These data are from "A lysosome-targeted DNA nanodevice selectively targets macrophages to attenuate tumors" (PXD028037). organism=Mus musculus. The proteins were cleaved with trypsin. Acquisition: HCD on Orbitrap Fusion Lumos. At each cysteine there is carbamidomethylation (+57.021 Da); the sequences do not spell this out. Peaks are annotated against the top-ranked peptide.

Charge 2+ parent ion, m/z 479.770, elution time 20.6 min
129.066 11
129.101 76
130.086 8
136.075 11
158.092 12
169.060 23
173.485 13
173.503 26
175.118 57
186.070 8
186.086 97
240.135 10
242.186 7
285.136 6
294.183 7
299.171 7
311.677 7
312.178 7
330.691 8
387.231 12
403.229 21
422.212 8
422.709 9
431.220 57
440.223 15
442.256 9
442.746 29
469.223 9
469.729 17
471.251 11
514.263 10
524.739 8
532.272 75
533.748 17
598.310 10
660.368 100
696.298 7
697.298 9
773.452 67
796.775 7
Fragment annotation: a2 (158.09), b2-NH3 (169.06), y1 (175.12), b2 (186.09), int IK (242.19), b3 (299.17), y5++ (330.69), y6++ (387.23), y3 (403.23), y7-H2O++ (442.26), y7-NH3++ (442.75), prec-NH3++ (471.25), y4-H2O (514.26), y4 (532.27), y5 (660.37), y6 (773.45)
Possible sequences:
1) GQIKEVER, probability 99%
Molecular formula: C40H71N13O14; Share of listed intensity explained: 60%; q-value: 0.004; Measured neutral mass: 957.525 Da; Termini: one end was not made by the enzyme; Order not shown by the fragments: G1-Q2, V6-E7